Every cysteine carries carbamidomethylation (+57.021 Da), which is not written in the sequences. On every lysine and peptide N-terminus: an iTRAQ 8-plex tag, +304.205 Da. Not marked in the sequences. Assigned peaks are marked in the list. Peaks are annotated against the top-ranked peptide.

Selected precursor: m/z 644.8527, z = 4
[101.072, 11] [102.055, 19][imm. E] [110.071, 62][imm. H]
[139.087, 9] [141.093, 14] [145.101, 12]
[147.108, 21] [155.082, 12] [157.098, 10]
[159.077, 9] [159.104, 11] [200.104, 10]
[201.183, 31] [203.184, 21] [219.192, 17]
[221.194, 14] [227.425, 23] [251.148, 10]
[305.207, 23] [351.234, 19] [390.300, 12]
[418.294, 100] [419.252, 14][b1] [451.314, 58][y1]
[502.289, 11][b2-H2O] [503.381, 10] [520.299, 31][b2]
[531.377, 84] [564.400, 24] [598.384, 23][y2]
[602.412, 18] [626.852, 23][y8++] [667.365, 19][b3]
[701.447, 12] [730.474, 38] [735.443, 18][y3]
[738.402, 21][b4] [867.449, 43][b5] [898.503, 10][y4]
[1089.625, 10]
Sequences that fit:
1. NTFAEVTGLSPGVTYHFK - 99%
PTMs: only the fixed ones | Monoisotopic mass: 2575.3896 Da | Precursor mass error: -3.1 ppm | Bonds covered: 10 of 17 | Precursor neutral mass: 2575.382 Da | Order not fixed by the main ion series: V6-S10, P11-T14

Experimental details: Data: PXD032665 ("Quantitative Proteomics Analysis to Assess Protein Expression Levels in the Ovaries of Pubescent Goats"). Sample organism: Capra hircus. The study compares ovarian protein abundance between prepubertal and pubertal goats of an indigenous breed to find proteins linked to puberty onset. Left ovaries from three prepubertal and three pubertal goats were labelled with iTRAQ, pooled and analysed together by LC-MS/MS. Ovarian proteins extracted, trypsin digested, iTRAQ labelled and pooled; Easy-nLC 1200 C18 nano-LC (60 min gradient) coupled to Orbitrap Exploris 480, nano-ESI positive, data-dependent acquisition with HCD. Sample conditions: strain: Anhui white goat; material: ovary; itraq mix: prepubertal and pubertal ovaries. Protease for the digest: trypsin.